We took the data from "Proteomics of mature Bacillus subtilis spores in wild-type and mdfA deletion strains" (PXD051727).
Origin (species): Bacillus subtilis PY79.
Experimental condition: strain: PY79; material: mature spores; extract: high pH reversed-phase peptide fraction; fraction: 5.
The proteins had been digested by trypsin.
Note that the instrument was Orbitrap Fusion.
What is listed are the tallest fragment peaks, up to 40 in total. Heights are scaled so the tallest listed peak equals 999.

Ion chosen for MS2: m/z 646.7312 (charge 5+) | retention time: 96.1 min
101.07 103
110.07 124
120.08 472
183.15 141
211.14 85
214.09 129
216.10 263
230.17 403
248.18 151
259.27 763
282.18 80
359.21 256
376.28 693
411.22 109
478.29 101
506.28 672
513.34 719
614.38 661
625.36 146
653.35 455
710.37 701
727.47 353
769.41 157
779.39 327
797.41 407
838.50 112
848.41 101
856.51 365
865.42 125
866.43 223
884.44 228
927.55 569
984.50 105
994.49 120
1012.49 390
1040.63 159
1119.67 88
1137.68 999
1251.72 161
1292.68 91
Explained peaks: y(1)+ +K[TMT6plex] = 376.28; y(2)+ +H = 513.34; y(3)+ +T = 614.38; y(4)+ +L = 727.47; y(5)+ +E = 856.51; y(6)+ +A = 927.55; y(7)+ +L = 1040.63; y(8)+ +P = 1137.68; y(9)+ +N = 1251.72; b(1)+ +[TMT6plex]-E = 359.21; b(2)+ +F = 506.28; b(3)+ +F = 653.35; b(4)+ +G = 710.37; b(5)+ +S = 797.41; b(6)+ +S = 884.44; b(7)+ +Q = 1012.49; y(5)-H2O+ = 838.50; y(8)-H2O+ = 1119.67; b(5)-H2O+ = 779.39; b(6)-H2O+ = 866.43; b(7)-H2O+ = 994.49; a(2)+ = 478.29; a(3)+ = 625.36; a(5)+ = 769.41; a(7)+ = 984.50; internal PL-CO = 183.15; internal PL = 211.14; internal SQ = 216.10; internal PLA = 282.18; internal PLAE = 411.22; immonium Q = 101.07; immonium H = 110.07; immonium F = 120.08; tag ion = 230.17
First choice: [TMT6plex]-EFFGSSQLSQFM[Oxidation]DQTNPLAELTHK[TMT6plex] 0.99
Precursor error: +0.9 ppm; Explained intensity: 89%; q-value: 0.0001; Protein match: DNA-directed RNA polymerase subunit beta (rpoB, P37870); Protein's organism: Bacillus subtilis; Residues whose order the peaks leave open: L8-T15